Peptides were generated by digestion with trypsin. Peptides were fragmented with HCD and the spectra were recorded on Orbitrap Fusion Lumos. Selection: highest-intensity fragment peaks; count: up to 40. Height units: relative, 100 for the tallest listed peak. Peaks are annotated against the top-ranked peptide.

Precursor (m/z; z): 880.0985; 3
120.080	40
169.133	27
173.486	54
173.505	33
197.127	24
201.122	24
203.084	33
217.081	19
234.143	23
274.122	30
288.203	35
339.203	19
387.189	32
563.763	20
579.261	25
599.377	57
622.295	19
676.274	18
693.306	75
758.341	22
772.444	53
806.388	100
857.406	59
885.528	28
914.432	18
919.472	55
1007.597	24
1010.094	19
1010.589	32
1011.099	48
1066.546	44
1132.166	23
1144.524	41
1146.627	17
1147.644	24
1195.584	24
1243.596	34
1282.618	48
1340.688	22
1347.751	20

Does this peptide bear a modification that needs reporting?
No, none to report.

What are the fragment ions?
imm(F) 120.080
b2 201.122
internal SE 217.081
y2 234.143
b4 387.189
y5 579.261
y6-NH3 676.274
y6 693.306
y7 806.388
b8 857.406
b9 914.432
y8 919.472
y9 1066.546
b11 1144.524
y10 1195.584
b12 1243.596
y11 1282.618

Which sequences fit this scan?
VTGEPEMIGTEVISEFLINSEESK
Conf.: high
Lower-ranked matches: -

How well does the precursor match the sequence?
Calc. m/z 880.0983, error +0.2 ppm.

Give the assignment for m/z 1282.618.
For m/z 1282.618, the assignment is y11: the last 11 residues (SEFLINSEESK), charge 1+.

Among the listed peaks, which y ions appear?
y2, y5, y6, y7, y8, y9, y10 and y11.